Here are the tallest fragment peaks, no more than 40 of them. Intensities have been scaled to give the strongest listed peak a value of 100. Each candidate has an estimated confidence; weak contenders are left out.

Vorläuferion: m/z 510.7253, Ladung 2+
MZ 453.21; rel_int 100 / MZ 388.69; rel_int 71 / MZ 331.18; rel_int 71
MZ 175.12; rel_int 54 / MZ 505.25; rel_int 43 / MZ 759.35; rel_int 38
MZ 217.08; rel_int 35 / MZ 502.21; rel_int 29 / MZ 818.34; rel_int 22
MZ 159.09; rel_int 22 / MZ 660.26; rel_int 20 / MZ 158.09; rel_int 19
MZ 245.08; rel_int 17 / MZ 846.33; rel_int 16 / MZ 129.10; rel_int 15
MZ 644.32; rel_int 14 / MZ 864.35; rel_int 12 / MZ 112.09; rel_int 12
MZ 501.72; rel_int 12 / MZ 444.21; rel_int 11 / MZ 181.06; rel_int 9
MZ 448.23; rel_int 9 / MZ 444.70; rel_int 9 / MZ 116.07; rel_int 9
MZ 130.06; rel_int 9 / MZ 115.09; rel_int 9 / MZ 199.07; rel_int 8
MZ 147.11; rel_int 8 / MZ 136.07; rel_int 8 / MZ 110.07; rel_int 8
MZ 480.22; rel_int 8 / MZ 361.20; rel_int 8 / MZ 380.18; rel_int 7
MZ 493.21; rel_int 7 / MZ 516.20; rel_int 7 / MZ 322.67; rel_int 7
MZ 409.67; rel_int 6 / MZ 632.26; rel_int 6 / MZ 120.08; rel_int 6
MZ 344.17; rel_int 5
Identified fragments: [(175.12, "y1"), (361.20, "y2"), (448.23, "y3"), (505.25, "y4"), (331.18, "y5²⁺"), (388.69, "y6²⁺"), (453.21, "y7²⁺"), (245.08, "b2"), (516.20, "b4"), (660.26, "b6"), (846.33, "b7"), (158.09, "y1-NH3"), (344.17, "y2-NH3"), (644.32, "y5-NH3"), (322.67, "y5-NH3²⁺"), (759.35, "y6-NH3"), (380.18, "y6-NH3²⁺"), (444.21, "y7-H2O²⁺"), (444.70, "y7-NH3²⁺"), (217.08, "a2"), (632.26, "a6"), (818.34, "a7"), (501.72, "parent-H2O²⁺"), (502.21, "parent-NH3²⁺"), (112.09, "immonium R-NH3"), (159.09, "immonium W")]
Match: DEDRGSWR
Confidence: 0.99
Precursor mass error: -5.9 ppm; Matched intensity: 84%; Species: Homo sapiens; Precursor neutral mass: 1019.436 Da

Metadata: The sample is from Homo sapiens. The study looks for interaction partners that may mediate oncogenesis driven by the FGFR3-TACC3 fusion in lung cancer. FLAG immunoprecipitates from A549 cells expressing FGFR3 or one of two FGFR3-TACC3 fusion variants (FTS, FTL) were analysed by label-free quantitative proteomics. Recorded for this sample: strain: A549; material: cell lysate immunoprecipitate; extract: anti-FLAG immunoprecipitation. Enzyme used for proteolysis: trypsin. Instrument used: Orbitrap Exploris 480. Fragmentation used: HCD.